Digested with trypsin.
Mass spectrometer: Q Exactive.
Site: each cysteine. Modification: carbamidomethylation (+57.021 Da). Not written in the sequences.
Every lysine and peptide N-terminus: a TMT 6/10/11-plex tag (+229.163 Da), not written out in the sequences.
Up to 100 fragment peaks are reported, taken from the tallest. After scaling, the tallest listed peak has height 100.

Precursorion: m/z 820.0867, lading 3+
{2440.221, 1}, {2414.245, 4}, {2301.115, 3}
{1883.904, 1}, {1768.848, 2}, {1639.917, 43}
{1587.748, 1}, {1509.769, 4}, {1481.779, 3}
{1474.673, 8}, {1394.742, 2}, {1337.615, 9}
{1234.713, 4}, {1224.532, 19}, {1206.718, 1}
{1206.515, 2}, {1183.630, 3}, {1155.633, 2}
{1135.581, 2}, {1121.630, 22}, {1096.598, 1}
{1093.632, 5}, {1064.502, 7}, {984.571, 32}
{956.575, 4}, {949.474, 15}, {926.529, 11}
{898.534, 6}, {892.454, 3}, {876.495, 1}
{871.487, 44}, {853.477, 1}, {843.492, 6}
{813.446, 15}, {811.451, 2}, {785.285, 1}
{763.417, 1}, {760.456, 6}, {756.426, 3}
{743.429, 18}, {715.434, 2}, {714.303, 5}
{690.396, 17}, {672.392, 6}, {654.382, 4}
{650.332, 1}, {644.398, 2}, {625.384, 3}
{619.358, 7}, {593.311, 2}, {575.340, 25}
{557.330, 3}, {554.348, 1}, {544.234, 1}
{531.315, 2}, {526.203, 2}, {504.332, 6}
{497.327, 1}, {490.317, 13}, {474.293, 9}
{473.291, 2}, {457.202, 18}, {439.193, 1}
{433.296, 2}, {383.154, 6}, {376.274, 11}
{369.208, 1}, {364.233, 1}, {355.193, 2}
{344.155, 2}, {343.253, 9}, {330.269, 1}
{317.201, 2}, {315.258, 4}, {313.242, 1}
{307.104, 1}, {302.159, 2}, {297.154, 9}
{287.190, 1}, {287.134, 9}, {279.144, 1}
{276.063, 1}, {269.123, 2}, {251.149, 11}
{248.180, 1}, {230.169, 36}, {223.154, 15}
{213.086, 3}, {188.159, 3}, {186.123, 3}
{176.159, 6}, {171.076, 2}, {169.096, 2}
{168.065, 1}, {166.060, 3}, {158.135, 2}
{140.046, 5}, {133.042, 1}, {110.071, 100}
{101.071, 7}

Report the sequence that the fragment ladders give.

The precursor m/z of 820.0867 at charge 3+ translates to a neutral mass of 2457.238 Da.

y series (read from the C-terminus; start 19.018, water plus a proton):
y1 376.274: +357.256 = K(+229.16)
y2 490.317: +114.043 = N
y3 619.358: +129.041 = E
y4 690.396: +71.038 = A
y6 892.454: +202.058 = maybe A + M, or D + S; order not shown
y7 949.474: +57.020 = G
y8 1064.502: +115.028 = D
y9 1224.532: +160.030 = C(+57.02)
y10 1337.615: +113.083 = L/I
y11 1474.673: +137.058 = H
y12 1587.748: +113.075 = L/I
y(n) 1883.904: +296.156 = a gap (residues unknown)
The gap from the last y ion to the whole peptide (MH+) is 574.34, which corresponds to a gap (residues unknown)

b series, read from the N-terminus, starting from a proton (1.007):
b1 343.253: +342.246 = L/I with the terminal +229.16
b2 474.293: +131.040 = M
b3 575.340: +101.047 = T
b4 672.392: +97.052 = P
b5 743.429: +71.037 = A
b6 871.487: +128.058 = Q
b7 984.571: +113.084 = L/I
b8 1121.630: +137.059 = H
b9 1234.713: +113.083 = L/I
b10 1394.742: +160.029 = C(+57.02)
b11 1509.769: +115.027 = D
b(n) 1768.848: +259.079 = a gap (residues unknown)

Reading, N- to C-terminus: LMTPAQLHLCDG(202.058 Da)AENK (unresolved stretches are given as masses). Any L could be I.

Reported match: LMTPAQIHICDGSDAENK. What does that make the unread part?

The gap of 202.058 is SD, calculated 202.059.
The whole peptide comes to 2457.240 Da, against 2457.238 measured.

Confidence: firm, 99%
Fragment assignments: imm. Q (101.071) | imm. H (110.071) | imm. C(cam) (133.042) | int PA (169.096) | int IH-CO (223.154) | cleaved tag (230.169) | int IH (251.149) | int CD (276.063) | int PAQ (297.154) | a1 (315.258) | b1 (343.253) | int IHI (364.233) | y1 (376.274) | y2-NH3 (473.291) | b2 (474.293) | y2 (490.317) | int HICD (526.203) | b3-H2O (557.330) | b3 (575.340) | y3 (619.358) | a4 (644.398) | b4-H2O (654.382) | b4 (672.392) | y4 (690.396) | a5 (715.434) | b5 (743.429) | a6 (843.492) | b6-H2O (853.477) | b6 (871.487) | y6 (892.454) | y7 (949.474) | a7 (956.575) | b7 (984.571) | y8 (1064.502) | a8 (1093.632) | b8 (1121.630) | y9-H2O (1206.515) | a9 (1206.718) | y9 (1224.532) | b9 (1234.713) | y10 (1337.615) | b10 (1394.742) | y11 (1474.673) | a11 (1481.779) | b11 (1509.769) | y12 (1587.748) | b14 (1768.848) | y15 (1883.904)